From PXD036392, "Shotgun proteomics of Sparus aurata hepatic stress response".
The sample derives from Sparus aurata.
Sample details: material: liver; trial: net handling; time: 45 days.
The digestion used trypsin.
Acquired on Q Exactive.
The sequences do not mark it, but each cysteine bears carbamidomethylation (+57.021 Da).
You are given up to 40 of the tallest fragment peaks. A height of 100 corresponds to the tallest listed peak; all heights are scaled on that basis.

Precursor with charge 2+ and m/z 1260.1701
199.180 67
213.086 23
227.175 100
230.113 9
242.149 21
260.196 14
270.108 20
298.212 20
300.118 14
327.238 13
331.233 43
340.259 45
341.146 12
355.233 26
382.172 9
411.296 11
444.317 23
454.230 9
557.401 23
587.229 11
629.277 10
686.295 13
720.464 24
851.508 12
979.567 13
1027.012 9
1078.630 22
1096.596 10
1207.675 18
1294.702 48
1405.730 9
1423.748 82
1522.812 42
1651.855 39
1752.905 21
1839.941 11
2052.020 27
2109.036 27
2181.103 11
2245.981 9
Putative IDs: {"LILAGPDSTEVESEVQMYLLALK": "99%"}
Precursor error: +0.6 ppm; Matched intensity: 90%; Cleavages seen: 19 of 22; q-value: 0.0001; Species: Sparus aurata
Assigned peaks: y2 (260.196); y3 (331.233); y4 (444.317); y5 (557.401); y6 (720.464); y7 (851.508); y8 (979.567); y9 (1078.630); y10 (1207.675); y11 (1294.702); y12 (1423.748); y13 (1522.812); y14 (1651.855); y15 (1752.905); y16 (1839.941); y18 (2052.020); y19 (2109.036); b2 (227.175); b3 (340.259); b4 (411.296); b11 (1096.596); y12-H2O (1405.730); a2 (199.180); internal PD (213.086); internal LAG (242.149); internal GPD (270.108); internal ILA (298.212); internal PDS (300.118); internal AGPD (341.146); internal ILAG (355.233); internal PDSTEV (629.277)